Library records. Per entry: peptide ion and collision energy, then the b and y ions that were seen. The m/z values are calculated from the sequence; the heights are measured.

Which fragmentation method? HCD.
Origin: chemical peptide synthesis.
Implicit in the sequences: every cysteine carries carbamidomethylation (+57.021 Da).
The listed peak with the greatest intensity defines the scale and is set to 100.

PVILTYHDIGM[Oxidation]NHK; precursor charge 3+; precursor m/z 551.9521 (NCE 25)
197.128 31 b2
310.213 8 b3
412.737 5 b7++
470.250 10 b8++
484.224 5 y8++
565.756 5 y9++
602.271 5 y5
616.280 13 y10++
672.822 26 y11++
715.356 5 y6
729.364 100 y12++
778.898 21 y13++
830.383 8 y7

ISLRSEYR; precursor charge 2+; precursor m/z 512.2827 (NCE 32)
175.119 33 y1
338.182 100 y2
554.257 11 y4
686.383 78 b6
849.446 11 b7

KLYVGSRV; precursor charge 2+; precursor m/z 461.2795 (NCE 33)
242.186 7 b2
361.219 1 y3
402.740 1 b7++
405.250 3 b3
418.241 28 y4
504.318 2 b4
517.309 31 y5
680.373 100 y6
793.457 52 y7

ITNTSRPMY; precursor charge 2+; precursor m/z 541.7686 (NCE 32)
182.081 16 y1
215.139 20 b2
313.122 2 y2
377.681 1 y6++
410.174 10 y3
485.227 2 y8++
566.276 5 y4
653.308 26 y5
673.363 4 b6
754.355 33 y6
868.398 100 y7
969.446 62 y8

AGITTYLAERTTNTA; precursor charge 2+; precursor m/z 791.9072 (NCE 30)
129.066 3 b2
191.103 9 y2
242.150 34 b3
305.146 5 y3
343.198 19 b4
444.245 5 b5
607.309 10 b6
663.342 23 y6
720.393 5 b7
747.383 5 b14++
792.385 100 y7
863.422 97 y8
976.506 79 y9
1076.573 9 b10
1139.569 58 y10
1177.621 10 b11
1240.617 41 y11
1278.669 11 b12
1341.664 29 y12
1392.712 5 b13

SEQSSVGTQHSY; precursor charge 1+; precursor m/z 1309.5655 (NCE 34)
217.082 10 b2
269.113 8 y2
345.140 26 b3
406.172 100 y3
432.173 14 b4
519.205 9 b5
534.231 12 y4
618.273 8 b6
635.278 14 y5
675.294 8 b7
692.300 55 y6
776.342 4 b8
791.368 14 y7
878.400 11 y8
904.401 3 b9
965.432 10 y9
1041.460 17 b10
1093.491 4 y10
1128.492 12 b11

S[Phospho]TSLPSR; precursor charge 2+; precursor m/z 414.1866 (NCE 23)
175.119 2 y1
262.151 2 y2
269.053 10 b2
359.204 100 y3
472.288 21 y4
559.320 23 y5

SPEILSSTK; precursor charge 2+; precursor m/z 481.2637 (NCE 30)
147.113 6 y1
185.092 28 b2
248.160 5 y2
268.158 2 y5++
314.135 28 b3
335.193 8 y3
422.225 28 y4
427.219 9 b4
437.748 100 y8++
535.309 48 y5
540.303 3 b5
648.393 49 y6
777.435 66 y7
874.488 8 y8

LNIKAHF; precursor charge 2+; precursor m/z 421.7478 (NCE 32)
166.086 24 y1
228.134 74 b2
303.145 100 y2
308.184 7 y5++
339.208 10 b6++
341.218 5 b3
365.206 39 y6++
374.182 53 y3
502.277 68 y4
540.350 10 b5
615.361 60 y5
677.409 6 b6
729.404 50 y6